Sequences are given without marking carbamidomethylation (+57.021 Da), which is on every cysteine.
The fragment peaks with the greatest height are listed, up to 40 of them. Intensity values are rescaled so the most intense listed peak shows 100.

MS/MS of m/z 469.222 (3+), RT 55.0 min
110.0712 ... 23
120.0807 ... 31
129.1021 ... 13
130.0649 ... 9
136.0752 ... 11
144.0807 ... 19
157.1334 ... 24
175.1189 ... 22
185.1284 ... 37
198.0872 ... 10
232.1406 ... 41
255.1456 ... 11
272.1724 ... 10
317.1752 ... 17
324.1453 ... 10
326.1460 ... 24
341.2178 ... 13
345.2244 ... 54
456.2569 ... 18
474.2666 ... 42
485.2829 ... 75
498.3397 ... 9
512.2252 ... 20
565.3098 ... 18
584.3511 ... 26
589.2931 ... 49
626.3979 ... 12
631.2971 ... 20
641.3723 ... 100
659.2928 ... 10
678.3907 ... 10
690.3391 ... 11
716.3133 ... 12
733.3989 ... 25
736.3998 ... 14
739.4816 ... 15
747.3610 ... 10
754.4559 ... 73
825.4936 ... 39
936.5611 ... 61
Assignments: 175.1189 [y1], 232.1406 [y2], 345.2244 [y3], 474.2666 [y4], 589.2931 [y5], 690.3391 [y6], 747.3610 [y7], 326.1460 [b3], 512.2252 [b4], 659.2928 [b5], 716.3133 [b6], 456.2569 [y4-H2O], 631.2971 [a5], 110.0712 [imm. H], 120.0807 [imm. F]
Potential peptides:
  STHWFGTDELGR (prob. 99%)
Calculated monoisotopic mass: 1404.6422 Da; Explained intensity: 37%; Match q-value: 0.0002

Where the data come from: Proteins were digested with trypsin. The mass spectrometer was Orbitrap Exploris 480.